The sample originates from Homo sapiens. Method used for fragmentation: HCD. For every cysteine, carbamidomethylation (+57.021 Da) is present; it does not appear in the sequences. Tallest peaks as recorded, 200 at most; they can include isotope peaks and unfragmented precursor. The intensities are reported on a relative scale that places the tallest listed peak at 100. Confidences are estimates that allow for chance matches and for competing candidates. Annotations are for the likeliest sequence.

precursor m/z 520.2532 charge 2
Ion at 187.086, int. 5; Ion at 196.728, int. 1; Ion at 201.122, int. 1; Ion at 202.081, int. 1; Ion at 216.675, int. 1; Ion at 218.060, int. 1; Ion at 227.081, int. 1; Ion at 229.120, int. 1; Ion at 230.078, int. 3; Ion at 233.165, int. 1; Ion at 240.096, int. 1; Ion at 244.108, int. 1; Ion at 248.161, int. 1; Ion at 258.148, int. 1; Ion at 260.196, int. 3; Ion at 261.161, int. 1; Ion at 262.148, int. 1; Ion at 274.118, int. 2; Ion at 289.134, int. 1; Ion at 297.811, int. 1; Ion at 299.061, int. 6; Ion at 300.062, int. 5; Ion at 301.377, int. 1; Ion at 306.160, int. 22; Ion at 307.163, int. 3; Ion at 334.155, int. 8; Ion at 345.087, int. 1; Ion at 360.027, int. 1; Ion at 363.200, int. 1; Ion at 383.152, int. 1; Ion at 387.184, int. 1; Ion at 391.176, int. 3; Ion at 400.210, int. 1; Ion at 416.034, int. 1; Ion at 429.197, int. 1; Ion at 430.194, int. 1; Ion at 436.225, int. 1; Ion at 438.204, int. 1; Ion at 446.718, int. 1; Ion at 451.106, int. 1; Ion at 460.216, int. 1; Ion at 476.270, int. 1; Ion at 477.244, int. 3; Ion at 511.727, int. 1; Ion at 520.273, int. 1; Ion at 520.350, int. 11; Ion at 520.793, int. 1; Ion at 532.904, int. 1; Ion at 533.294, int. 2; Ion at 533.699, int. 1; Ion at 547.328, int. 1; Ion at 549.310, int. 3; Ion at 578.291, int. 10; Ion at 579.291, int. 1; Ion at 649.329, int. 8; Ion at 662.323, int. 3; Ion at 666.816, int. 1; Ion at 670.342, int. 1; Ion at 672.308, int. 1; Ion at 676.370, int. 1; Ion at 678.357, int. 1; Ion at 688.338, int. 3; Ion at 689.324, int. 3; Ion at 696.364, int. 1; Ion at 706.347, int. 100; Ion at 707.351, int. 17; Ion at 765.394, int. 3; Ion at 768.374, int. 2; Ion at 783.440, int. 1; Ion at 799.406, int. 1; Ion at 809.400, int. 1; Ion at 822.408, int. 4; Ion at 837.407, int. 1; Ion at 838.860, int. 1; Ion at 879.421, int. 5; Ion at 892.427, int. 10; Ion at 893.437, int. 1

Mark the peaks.
internal WG at 244.108 | y2 at 262.148 | a2 at 306.160 | a2 13C at 307.163 | b2 at 334.155 | y3 at 363.200 | b3 at 391.176 | y8-NH3++ at 438.204 | y8++ at 446.718 | y4-NH3 at 460.216 | y4 at 477.244 | y5 at 578.291 | y5 13C at 579.291 | y6 at 649.329 | y7-H2O at 688.338 | y7-NH3 at 689.324 | y7 at 706.347 | y7 13C at 707.351 | y8 at 892.427 | y8 13C at 893.437

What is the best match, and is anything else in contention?
FWGATNTSR (high, 99%)

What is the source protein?
Protein RCC2 (RCC2, Q9P258), residues 407 to 415.

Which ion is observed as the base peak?
m/z 706.347 represents y7, namely the last 7 residues (GATNTSR), charge 1+.

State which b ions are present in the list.
b2 and b3.

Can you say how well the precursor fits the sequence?
That is an error of +3.4 ppm, since the calculated m/z is 520.2514.